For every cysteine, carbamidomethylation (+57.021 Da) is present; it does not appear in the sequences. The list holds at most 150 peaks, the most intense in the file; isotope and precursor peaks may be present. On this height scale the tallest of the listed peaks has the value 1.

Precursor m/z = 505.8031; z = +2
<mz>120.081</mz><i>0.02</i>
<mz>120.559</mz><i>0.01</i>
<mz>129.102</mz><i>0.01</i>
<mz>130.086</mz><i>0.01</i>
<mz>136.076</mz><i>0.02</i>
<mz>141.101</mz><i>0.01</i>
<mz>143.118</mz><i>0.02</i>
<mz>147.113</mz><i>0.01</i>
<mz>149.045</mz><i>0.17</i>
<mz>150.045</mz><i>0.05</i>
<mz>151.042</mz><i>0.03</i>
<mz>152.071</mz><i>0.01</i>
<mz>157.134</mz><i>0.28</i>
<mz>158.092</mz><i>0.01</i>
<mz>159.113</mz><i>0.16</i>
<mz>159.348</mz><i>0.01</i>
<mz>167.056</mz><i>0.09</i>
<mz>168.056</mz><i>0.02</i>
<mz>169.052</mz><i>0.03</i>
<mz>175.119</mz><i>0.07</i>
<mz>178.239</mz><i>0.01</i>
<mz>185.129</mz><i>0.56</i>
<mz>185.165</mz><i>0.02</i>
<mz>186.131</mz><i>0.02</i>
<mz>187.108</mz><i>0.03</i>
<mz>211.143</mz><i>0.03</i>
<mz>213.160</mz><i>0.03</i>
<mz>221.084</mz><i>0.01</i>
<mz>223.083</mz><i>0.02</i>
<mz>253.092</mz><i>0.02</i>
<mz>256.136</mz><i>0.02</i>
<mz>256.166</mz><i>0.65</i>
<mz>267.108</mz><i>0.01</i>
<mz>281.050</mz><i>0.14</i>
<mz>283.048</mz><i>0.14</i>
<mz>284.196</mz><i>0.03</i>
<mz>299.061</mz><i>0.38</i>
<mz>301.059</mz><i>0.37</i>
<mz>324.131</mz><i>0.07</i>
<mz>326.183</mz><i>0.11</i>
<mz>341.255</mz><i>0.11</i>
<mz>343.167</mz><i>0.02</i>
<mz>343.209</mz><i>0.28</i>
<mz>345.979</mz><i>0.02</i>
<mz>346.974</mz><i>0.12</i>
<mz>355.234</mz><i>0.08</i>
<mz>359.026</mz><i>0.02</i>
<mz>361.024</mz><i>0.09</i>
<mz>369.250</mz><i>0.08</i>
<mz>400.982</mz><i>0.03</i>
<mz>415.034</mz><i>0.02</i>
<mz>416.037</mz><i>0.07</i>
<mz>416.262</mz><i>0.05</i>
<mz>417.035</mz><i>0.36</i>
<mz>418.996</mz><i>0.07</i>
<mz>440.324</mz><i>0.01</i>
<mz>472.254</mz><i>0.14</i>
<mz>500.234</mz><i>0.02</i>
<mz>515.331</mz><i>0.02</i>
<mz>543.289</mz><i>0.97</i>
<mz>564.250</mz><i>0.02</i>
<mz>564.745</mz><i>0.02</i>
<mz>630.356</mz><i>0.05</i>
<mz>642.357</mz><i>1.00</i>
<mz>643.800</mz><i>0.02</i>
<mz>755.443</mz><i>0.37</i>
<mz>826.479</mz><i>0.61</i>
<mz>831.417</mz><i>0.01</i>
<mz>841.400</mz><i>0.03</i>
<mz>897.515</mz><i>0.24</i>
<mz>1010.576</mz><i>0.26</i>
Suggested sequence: LAALVAEPAR (0.99)
Mods: none; Molecular formula: C45H79N13O13; Theoretical neutral mass: 1009.5920 Da; Share of listed intensity explained: 63%; Bonds covered: 8 of 9; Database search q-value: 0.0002; Species: Trichoplusia ni; Observed mass: 1009.592 Da; Order not shown by the fragments: P8-A9
Peak annotations:
* 175.119 = y(1)
* 343.209 = y(3)
* 472.254 = y(4)
* 543.289 = y(5)
* 642.357 = y(6)
* 755.443 = y(7)
* 826.479 = y(8)
* 897.515 = y(9)
* 185.129 = b(2)
* 256.166 = b(3)
* 369.250 = b(4)
* 158.092 = y(1)-NH3
* 326.183 = y(3)-NH3
* 157.134 = a(2)
* 341.255 = a(4)
* 185.165 = internal-LV-CO
* 213.160 = internal-LV
* 284.196 = internal-ALV
* 355.234 = internal-AALV
* 186.131 = b(2) 13C

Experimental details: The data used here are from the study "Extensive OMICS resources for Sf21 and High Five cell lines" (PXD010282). Species listed for the study: Spodoptera frugiperda and Trichoplusia ni. Recorded for this sample: strain: High Five; material: cells; extract: tryptic peptides, high pH reversed-phase prefractionated; method: MaxQuant Andromeda peak list, HCD FTMS. Proteolytic enzyme: trypsin. Where isotope peaks gave a fragment's charge, it was converted to its singly charged m/z.